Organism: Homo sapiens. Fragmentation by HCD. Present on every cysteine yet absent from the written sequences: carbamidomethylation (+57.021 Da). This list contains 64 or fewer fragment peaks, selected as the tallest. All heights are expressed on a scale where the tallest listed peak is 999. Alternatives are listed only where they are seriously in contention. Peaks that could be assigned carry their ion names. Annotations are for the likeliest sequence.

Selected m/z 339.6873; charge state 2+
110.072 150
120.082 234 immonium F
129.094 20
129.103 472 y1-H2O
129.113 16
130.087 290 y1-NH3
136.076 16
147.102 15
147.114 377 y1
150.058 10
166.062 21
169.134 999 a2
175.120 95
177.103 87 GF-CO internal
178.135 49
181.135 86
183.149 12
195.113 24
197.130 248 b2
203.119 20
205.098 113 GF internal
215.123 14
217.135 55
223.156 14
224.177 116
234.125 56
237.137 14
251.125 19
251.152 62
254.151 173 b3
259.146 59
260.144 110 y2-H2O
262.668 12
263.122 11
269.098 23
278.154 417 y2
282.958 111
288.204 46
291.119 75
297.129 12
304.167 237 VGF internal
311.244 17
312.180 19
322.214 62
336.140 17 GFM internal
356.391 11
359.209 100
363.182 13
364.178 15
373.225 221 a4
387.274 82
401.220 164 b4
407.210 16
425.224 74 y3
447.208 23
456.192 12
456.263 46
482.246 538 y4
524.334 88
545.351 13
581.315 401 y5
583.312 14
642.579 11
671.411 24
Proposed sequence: PVGFMK
How sure: 0.98
Modified residues: none | Elemental formula: C32H51N7O7S | Precursor mass error: +4.4 ppm | Intensity explained: 74%